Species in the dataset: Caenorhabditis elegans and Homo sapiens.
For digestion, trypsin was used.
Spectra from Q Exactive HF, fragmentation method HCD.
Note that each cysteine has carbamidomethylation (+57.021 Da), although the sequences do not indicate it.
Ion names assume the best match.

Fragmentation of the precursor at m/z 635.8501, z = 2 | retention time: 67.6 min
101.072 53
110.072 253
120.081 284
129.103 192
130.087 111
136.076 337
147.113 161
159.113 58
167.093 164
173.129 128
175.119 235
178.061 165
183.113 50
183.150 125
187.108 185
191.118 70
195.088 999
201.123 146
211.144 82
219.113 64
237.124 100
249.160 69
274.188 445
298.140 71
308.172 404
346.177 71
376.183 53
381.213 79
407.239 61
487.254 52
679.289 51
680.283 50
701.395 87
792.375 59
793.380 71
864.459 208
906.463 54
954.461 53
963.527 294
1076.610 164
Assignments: 175.119: y1 +R, 274.188: y2 +V, 701.395: y6, 864.459: y7 +Y, 963.527: y8 +V, 1076.610: y9 +I, 195.088: b2 +GH, 308.172: b3 +I, 407.239: b4 +V, 167.093: a2, 101.072: immonium Q, 110.072: immonium H, 136.076: immonium Y
Peptide candidates:
1. GHIVYLQADVR: 0.99
Mods: none; Monoisotopic mass: 1269.6830 Da; Mass error: +2.1 ppm; Bonds covered: 6 of 10; Protein match: Transmembrane protein (CELE_W05F2.3, Q9TYT8); Position in protein: 132-142; Protein's organism: Caenorhabditis elegans